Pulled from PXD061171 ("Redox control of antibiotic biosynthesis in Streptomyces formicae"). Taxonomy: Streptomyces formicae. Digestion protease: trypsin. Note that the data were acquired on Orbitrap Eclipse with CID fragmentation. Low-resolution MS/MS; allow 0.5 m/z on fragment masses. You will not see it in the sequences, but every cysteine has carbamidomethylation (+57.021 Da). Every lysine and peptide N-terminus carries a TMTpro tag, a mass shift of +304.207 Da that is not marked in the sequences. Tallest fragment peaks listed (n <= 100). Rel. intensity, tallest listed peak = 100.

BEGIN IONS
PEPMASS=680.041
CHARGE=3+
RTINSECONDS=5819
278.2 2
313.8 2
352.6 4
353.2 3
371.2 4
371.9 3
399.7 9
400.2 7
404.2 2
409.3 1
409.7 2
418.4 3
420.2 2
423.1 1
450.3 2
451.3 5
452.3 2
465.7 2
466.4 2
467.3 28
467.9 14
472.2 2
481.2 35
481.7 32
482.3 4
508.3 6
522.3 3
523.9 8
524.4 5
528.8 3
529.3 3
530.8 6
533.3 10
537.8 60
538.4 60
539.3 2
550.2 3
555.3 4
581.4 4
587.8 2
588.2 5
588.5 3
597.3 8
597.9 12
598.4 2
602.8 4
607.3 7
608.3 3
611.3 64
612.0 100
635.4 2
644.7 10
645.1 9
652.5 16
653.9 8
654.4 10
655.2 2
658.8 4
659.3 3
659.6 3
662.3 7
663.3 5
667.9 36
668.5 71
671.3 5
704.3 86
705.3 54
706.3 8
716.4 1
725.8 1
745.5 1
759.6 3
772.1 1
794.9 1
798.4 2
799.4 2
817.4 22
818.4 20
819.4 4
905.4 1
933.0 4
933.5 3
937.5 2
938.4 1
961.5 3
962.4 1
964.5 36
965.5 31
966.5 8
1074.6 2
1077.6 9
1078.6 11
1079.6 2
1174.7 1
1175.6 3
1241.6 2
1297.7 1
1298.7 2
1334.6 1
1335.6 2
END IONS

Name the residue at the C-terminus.
R, arginine.

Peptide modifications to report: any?
No reportable modification.

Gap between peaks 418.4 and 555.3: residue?
The gap is 136.9, which matches histidine (H), residue mass 137.1.

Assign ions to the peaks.
ion	m/z
y4	550.2
y5 +G	607.3
y6 +P	704.3
y7 +L	817.4
y8 +F	964.5
y9 +L	1077.6
b1 +L	418.4
b2 +H	555.3
b4^2 +AD	371.2
b5^2 +G	399.7
b6 +Y	961.5
b6^2	481.2
b7^2 +L	537.8
b8^2 +F	611.3
b9^2 +L	667.9
y4-NH3	533.3
b6 isotope	962.4

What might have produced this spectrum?
1. LHADGYLFLPGFLDR (prob. 0.99)

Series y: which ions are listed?
y4, y5, y6, y7, y8 and y9.

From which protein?
Phytanoyl-CoA dioxygenase (KY5_6964c, A0A291QK82), residues 39 to 53.